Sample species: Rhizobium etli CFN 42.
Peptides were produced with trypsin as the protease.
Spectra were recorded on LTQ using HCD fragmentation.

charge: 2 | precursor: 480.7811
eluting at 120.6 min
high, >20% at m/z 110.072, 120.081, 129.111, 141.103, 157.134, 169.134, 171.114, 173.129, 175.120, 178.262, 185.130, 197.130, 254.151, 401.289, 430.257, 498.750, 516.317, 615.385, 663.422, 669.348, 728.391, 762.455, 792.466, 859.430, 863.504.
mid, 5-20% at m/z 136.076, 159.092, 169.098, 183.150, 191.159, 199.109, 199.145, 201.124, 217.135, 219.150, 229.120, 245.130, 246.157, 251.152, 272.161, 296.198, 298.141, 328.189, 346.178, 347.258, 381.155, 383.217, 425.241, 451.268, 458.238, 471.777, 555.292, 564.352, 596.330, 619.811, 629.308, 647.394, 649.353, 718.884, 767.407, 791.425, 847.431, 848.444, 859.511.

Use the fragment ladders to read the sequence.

The precursor sits at m/z 480.7811 with charge 2+, so the neutral mass is 959.548 Da.

For the y series, read from the C-terminus and start from water plus a proton (19.018):
y1 175.120: +156.102 = R
y3 401.289: +226.169 = possibly L/I + L/I
y4 516.317: +115.028 = D
y5 615.385: +99.068 = V
y6 762.455: +147.070 = F
y7 859.511: +97.056 = P
Remainder from the last y ion to MH+: 101.04 = T

b ladder as read from the N-terminus, with a proton (1.007) as the base:
b2 199.109: +198.102 = a gap (could be P + T, in either order)
b3 346.178: +147.069 = F

Partial sequence: TPFVD{226.169}R.

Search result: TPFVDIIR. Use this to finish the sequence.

Gap 226.169 -> II (226.168)
Its calculated mass is 959.544 Da, and the precursor gives 959.548.

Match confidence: confident
Assigned peaks: 120.081 imm(F); 171.114 a2; 175.120 y1; 199.109 b2; 328.189 VDI internal; 346.178 b3; 401.289 y3; 430.257 y7²⁺; 471.777 prec-H2O²⁺; 516.317 y4; 615.385 y5; 762.455 y6; 859.511 y7